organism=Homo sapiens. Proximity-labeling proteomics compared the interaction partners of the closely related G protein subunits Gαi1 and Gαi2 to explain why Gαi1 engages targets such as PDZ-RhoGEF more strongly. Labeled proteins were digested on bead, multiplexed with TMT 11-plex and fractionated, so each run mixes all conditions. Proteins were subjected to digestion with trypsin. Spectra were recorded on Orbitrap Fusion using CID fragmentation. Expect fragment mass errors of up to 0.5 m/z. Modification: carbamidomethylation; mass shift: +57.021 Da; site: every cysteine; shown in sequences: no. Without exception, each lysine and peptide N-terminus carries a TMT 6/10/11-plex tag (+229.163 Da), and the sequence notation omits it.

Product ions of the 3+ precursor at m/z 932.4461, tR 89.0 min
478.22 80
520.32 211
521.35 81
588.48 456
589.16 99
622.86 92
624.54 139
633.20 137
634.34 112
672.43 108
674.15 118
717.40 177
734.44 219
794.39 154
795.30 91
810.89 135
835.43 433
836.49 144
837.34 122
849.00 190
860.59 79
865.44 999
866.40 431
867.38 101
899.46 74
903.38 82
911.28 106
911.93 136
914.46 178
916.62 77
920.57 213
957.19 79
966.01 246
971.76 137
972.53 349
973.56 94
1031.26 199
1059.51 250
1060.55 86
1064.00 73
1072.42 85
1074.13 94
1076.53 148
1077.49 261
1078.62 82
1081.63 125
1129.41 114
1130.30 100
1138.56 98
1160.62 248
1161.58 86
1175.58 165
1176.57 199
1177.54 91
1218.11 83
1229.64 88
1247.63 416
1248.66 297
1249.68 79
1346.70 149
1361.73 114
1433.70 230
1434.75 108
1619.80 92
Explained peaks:
ion	m/z
y6	520.32
y8	734.44
y9	835.43
y10	972.53
y12	1160.62
y13	1247.63
y13²⁺	624.54
y14	1346.70
y14²⁺	674.15
y15	1433.70
y17	1619.80
y20²⁺	966.01
y22²⁺	1081.63
y25²⁺	1218.11
b5	794.39
b6	865.44
b8	1077.49
b9	1176.57
b20²⁺	1138.56
y13-H2O	1229.64
y20-H2O²⁺	957.19
y15²⁺ or y8-NH3	717.40
y11 or b8-H2O	1059.51
y6 isotope	521.35
b5 isotope	795.30
y9 isotope	836.49
b6 isotope	866.40
y10 isotope	973.56
b8 isotope	1078.62
y12 isotope	1161.58
b9 isotope	1177.54
y13 isotope	1248.66
y15 isotope	1434.75
Rank 1: MSGECAPN(deam)VSVSVSTSHTTISGGGSR
Conf.: 0.45
Also possible: MSGECAPNVSVSVSTSHTTISGGGSR with an M+1 precursor (0.35); something else (0.20)
The extra dalton could be deamidation or an isotope peak.